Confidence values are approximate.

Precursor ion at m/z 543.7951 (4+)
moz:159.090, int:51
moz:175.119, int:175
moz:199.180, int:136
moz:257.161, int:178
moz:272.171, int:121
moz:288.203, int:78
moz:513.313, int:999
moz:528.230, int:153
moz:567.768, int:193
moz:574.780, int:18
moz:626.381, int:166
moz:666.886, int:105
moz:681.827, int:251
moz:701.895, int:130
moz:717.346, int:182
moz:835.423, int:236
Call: ATHHFLQPSDIDALLPQLR
Reliability: 0.90
Modifications: none
Calculated monoisotopic mass: 2171.1487 Da
Precursor error: +1.2 ppm
Explained intensity: 77%
Cleavages seen: 7 of 18
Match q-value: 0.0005
From protein: Acetyltransferase, GNAT family (PP_2073, Q88L62)
Measured neutral mass: 2171.151 Da
Order taken from the database: A1-Q7, P8-D10, I11-D12, P16-Q17
Assignments: 175.119 is y1, 288.203 is y2, 513.313 is y4, 257.161 is y4^2, 835.423 is b7, 567.768 is b10^2, 681.827 is b12^2, 717.346 is b13^2, 528.230 is int(PSDID)

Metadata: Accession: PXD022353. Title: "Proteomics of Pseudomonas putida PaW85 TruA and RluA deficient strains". The origin of the sample is Pseudomonas putida KT2440. The sample: strain: PaW85 (KT2440 isogenic); material: whole cells; genotype: truA deletion; medium: M9 glucose + casamino acids; time: mid-log phase. Cleaved with trypsin. The experiment used LTQ Orbitrap XL as its mass spectrometer.